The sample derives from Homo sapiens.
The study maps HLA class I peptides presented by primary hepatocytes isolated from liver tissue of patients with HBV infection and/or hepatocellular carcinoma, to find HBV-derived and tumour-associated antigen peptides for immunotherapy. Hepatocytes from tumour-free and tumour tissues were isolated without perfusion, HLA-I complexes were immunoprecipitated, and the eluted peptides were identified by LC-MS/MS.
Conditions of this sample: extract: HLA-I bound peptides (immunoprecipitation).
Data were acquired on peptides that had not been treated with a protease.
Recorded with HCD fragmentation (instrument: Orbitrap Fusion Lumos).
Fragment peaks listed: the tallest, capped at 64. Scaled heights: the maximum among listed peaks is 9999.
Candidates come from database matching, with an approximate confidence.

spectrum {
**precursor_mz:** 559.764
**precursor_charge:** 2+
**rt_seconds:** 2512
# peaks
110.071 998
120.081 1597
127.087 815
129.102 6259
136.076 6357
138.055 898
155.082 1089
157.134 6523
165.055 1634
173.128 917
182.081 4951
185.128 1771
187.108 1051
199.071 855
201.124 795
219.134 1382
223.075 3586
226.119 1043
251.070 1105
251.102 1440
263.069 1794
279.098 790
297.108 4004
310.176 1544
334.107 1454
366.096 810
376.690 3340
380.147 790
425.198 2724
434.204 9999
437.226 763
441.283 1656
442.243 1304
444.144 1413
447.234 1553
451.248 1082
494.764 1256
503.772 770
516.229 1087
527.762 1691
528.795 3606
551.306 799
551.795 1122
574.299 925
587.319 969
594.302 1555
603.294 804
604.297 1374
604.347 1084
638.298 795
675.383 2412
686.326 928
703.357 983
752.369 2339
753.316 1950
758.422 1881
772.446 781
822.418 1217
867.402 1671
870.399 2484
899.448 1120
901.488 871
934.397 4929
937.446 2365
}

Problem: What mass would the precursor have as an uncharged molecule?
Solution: First m/z − 1.00728, then × 2: 1117.513 Da.

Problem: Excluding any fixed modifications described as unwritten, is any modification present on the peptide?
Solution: Yes, this peptide has oxidation on M7.

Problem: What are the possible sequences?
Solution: ALKQYAM(ox)DY (0.99)

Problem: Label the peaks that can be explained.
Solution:
136.076,immonium Y
157.134,a2
182.081,y1
185.128,b2
279.098,y2-H2O
297.108,y2
334.107,AM(ox)D internal
380.147,y3-CH4SO
441.283,b4
444.144,y3
527.762,parent-CH4SO²⁺
587.319,b5-NH3
604.347,b5
675.383,b6
758.422,b7-CH4SO
822.418,b7
870.399,y7-CH4SO
934.397,y7
937.446,b8